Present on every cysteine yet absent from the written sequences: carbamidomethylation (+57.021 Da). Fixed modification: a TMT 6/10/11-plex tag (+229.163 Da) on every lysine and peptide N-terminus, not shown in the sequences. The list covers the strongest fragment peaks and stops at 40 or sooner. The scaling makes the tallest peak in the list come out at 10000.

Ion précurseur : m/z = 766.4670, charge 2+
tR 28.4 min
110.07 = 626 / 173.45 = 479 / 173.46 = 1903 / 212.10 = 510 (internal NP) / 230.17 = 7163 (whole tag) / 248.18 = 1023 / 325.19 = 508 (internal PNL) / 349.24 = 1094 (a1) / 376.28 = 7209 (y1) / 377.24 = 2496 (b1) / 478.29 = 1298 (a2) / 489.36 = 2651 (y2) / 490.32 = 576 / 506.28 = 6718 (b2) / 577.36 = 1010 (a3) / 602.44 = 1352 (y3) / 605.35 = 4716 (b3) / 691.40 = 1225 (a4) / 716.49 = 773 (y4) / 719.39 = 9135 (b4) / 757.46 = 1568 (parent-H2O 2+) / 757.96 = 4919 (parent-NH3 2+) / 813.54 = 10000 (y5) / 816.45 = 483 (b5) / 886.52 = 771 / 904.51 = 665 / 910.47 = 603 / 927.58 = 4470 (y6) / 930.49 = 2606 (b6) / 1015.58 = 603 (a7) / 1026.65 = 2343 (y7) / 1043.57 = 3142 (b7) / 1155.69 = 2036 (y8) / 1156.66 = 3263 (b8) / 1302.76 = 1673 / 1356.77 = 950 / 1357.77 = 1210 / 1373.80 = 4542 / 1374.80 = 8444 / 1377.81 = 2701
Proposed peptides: {"FEVNPNLIK": "99%"}
Theoretical neutral mass: 1530.9176 Da; Intensity explained: 76%; Bond coverage: 8 of 8; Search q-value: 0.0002; From protein: CTP synthase 2 (CTPS2, Q9NRF8); Position in protein: 482-490; Species: Homo sapiens; Residues whose order the peaks leave open: none

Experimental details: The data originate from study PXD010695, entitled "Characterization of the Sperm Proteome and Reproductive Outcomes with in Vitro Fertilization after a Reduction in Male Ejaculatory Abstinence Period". The biological source of the sample is Homo sapiens. The sample: material: sperm from semen; clinical group: normal. Digestion enzyme: trypsin. Mass spectrometer: Orbitrap Fusion. Fragmentation method: HCD.